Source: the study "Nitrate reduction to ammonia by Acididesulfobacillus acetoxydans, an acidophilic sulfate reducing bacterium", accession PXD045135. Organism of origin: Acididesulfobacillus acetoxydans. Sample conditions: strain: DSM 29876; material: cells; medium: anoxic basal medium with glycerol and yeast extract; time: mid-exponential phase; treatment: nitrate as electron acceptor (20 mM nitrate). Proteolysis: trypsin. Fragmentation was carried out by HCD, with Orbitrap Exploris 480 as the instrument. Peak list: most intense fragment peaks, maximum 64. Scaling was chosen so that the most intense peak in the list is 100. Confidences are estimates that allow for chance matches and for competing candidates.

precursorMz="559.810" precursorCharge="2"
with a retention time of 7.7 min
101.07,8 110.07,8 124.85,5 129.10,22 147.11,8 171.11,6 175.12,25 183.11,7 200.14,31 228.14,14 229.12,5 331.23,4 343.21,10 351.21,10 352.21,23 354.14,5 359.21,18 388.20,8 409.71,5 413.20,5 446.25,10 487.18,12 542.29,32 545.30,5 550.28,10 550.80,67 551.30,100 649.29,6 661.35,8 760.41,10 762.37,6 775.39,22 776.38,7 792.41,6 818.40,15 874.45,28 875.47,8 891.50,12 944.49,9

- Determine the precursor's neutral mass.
  1117.605 Da, found by subtracting 1.00728 from the m/z and multiplying the difference by 2.

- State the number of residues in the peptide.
  It has 9 residues.

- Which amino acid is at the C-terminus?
  R, arginine.

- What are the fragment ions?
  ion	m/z
y1 +R	175.12
y3 +PS	359.21
y6 +NYR	792.41
y7 +V	891.50
y7 2+	446.25
b2 +QV	228.14
b6	760.41
b8 +PS	944.49
y5-NH3	661.35
y6-NH3	775.39
y6-NH3 2+	388.20
y7-NH3	874.45
a1	101.07
a2	200.14
precursor-H2O 2+	550.80
precursor-NH3 2+	551.30

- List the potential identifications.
  QVVNYRPSR (very likely)

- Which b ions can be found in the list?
  b2, b6 and b8.

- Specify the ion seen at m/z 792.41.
  The signal at m/z 792.41 corresponds to y6, namely the last 6 residues (NYRPSR), charge 1+.

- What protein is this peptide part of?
  Glutathione-binding protein GsiB (DEACI_3785, A0A8S0X7J9), residues 591 to 599.